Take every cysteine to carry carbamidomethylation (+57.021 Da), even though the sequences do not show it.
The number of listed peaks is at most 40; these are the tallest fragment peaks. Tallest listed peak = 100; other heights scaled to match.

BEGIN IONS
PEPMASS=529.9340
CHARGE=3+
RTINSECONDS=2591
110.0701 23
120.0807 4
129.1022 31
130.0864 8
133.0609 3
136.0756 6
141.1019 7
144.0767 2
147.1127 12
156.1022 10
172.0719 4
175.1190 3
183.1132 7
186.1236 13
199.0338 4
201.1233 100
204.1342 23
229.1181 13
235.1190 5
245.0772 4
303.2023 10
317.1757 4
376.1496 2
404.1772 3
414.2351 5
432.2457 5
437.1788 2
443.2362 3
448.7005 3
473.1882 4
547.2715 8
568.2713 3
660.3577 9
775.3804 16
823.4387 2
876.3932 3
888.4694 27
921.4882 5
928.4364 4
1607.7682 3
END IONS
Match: DINGDGKLDLDEVGK
Probability: 99%
Other candidates: none
Mods: none | Elemental formula: C66H110N18O27 | Mass error: +0.9 ppm | Cleavages seen: 9 of 14 | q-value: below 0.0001 | Protein match: Reticulocalbin-3 (G4V611) | Protein positions: 244-258
Peak assignments:
147.1127,y1
204.1342,y2
303.2023,y3
432.2457,y4
547.2715,y5
660.3577,y6
775.3804,y7
888.4694,y8
229.1181,b2
928.4364,b9
129.1022,y1-H2O
130.0864,y1-NH3
186.1236,y2-H2O
414.2351,y4-H2O
201.1233,a2
144.0767,int(NG-CO)
172.0719,int(NG)
245.0772,int(DE)
473.1882,int(DLDE)

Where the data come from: The sample under study is from Schistosoma mansoni. Sample details: material: esophageal fragment; time: adult, 45 days after mouse infection. Cleaved with trypsin.